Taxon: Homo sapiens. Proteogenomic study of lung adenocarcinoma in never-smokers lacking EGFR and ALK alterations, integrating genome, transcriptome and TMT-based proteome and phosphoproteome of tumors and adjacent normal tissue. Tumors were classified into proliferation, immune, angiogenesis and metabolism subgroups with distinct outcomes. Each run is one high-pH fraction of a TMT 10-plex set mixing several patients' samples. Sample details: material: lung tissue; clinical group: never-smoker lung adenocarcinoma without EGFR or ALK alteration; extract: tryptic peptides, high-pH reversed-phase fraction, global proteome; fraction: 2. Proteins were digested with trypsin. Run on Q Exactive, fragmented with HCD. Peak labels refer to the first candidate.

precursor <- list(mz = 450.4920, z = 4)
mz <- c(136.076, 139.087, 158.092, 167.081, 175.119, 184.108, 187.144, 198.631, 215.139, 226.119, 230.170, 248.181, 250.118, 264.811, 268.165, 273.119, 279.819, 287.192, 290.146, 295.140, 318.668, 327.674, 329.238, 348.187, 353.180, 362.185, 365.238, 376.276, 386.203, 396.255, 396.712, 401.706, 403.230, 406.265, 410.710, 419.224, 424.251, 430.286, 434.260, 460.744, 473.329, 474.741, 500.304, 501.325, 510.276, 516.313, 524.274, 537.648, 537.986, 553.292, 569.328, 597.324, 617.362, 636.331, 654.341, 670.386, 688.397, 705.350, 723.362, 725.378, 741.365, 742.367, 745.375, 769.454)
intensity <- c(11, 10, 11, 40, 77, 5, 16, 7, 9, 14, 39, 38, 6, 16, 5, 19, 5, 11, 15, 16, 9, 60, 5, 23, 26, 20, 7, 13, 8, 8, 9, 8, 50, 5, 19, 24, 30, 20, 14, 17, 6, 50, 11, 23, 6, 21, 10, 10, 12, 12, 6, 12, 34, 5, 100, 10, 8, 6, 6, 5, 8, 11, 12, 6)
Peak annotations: 175.119 y1 +R | 290.146 y2 +D | 403.230 y3 +I | 516.313 y4 +L | 617.362 y5 +T | 688.397 y6 +A | 287.192 b1 +[TMT6plex]-G | 424.251 b2 +H | 553.292 b3 +E | 158.092 y1-NH3 | 273.119 y2-NH3 | 386.203 y3-NH3 | 670.386 y6-H2O | 769.454 y7-H2O | 636.331 b4-CH4SO | 723.362 b5-CH4SO | 396.255 a2 | 230.170 cleaved tag
Candidates:
- [TMT6plex]-GHEM[Oxidation]SPQVATLIDR | 0.90
Monoisotopic mass: 1797.9246 Da
Share of listed intensity explained: 32%
Cleavages seen: 9 of 13
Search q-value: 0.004
Observed mass: 1797.939 Da
Order not fixed by the main ion series: M4-V8